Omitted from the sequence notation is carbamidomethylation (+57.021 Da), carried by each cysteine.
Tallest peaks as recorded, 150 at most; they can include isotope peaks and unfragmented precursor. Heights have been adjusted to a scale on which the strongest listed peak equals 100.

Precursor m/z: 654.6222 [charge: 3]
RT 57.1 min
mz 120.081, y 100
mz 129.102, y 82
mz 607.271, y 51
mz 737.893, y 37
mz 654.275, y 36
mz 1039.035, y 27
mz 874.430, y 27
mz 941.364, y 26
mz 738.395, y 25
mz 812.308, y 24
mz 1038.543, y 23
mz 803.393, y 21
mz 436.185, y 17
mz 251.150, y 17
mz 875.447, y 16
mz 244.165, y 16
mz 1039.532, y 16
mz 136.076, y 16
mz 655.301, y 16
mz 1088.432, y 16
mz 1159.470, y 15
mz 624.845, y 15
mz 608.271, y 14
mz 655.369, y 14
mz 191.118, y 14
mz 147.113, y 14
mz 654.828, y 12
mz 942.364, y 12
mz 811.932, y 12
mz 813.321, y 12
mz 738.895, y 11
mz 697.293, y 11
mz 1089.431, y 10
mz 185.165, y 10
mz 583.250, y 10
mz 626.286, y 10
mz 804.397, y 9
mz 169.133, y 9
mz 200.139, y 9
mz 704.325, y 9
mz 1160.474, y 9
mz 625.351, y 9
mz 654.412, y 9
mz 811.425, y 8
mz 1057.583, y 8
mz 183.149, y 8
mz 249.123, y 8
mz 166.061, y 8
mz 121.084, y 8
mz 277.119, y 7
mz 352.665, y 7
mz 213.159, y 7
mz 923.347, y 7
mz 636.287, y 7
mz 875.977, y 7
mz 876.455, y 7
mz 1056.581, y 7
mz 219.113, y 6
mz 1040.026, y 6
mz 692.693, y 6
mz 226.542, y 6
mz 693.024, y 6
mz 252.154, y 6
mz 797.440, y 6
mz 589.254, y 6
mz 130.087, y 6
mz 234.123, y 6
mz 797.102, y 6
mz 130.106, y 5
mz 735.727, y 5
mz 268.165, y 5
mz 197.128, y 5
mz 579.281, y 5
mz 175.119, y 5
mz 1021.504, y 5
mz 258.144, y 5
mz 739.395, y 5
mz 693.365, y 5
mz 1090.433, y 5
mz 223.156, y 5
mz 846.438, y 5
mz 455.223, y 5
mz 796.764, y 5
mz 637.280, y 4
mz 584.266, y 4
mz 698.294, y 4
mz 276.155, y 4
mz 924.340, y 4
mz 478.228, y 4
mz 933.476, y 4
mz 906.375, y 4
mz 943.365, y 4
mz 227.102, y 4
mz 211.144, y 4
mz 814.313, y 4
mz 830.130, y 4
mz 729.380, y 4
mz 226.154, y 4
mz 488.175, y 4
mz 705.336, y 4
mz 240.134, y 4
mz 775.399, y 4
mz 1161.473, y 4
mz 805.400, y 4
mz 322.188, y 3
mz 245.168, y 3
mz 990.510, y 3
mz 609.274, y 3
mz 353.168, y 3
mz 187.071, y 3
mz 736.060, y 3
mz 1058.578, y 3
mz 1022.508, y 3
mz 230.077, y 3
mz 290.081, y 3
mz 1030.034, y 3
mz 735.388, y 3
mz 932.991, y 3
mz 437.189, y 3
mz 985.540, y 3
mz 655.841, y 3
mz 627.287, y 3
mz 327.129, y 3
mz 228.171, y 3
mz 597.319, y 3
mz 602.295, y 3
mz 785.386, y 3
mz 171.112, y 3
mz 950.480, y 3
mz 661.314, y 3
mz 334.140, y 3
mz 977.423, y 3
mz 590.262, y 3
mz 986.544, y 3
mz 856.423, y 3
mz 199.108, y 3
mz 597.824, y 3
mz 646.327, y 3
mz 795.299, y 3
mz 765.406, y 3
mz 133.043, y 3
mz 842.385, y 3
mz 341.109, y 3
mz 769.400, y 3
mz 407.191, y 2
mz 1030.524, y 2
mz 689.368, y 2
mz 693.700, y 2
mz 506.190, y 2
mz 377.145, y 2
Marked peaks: Imm-F = 120.081; y1-H2O = 129.102; b5 = 607.271; b8 = 874.430; y7 = 941.364; b7 = 803.393; y3 = 436.185; Imm-Y = 136.076; y8 = 1088.432; y9 = 1159.470; b5 iso1 = 608.271; int AF-CO = 191.118; y1 = 147.113; y7 iso1 = 942.364; y5 = 697.293; y8 iso1 = 1089.431; y4 = 583.250; b7 iso1 = 804.397; int PV-CO = 169.133; b6 = 704.325; y9 iso1 = 1160.474; int FE-CO = 249.123; Imm-F iso1 = 121.084; int FE = 277.119; b6++ = 352.665; y7-H2O = 923.347; int AF = 219.113; b5-H2O = 589.254; y1-NH3 = 130.087; y1-H2O iso1 = 130.106; int PVA = 268.165; int PV = 197.128; b9 = 1021.504; y2-H2O = 258.144; y8 iso2 = 1090.433; a8 = 846.438; y5 iso1 = 698.294; y2 = 276.155; b4 = 478.228; y7 iso2 = 943.365; int EP = 227.102; a7 = 775.399; y9 iso2 = 1161.473; b7 iso2 = 805.400; b5 iso2 = 609.274; b6++ iso1 = 353.168; int DA = 187.071; b9 iso1 = 1022.508; int DN = 230.077; int CE = 290.081; y3 iso1 = 437.189; b7-H2O = 785.386; int VA = 171.112; b5-H2O iso1 = 590.262; b8-H2O = 856.423; int EP-CO = 199.108; y6-NH3 = 795.299; Imm-C(cam) = 133.043; b3 = 407.191; int FEDN = 506.190; int DNF = 377.145
Match: KYDAEPVAFEDNFCEK
ID confidence: 0.99
Mods: only the fixed ones
Theoretical neutral mass: 1960.8513 Da
Precursor error: -3.3 ppm
Cleavages seen: 12 of 15
Protein: ATP-grasp enzyme, D-alanine-D-alanine ligase (Ferpe_0742, H9UBG9)
Taxon: Fervidobacterium pennivorans
Precursor neutral mass: 1960.845 Da
Residues the ladder does not order: K1-D3, E10-D11

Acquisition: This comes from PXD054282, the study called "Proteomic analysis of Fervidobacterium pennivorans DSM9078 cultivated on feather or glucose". Sampled organism(s): Fervidobacterium pennivorans DSM 9078. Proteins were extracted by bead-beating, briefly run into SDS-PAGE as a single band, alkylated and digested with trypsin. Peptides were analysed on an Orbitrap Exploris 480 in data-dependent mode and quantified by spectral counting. Conditions of this sample: strain: DSM 9078; genome: CP003260. Peptides were produced with trypsin as the protease. The instrument in this experiment was Orbitrap Exploris 480.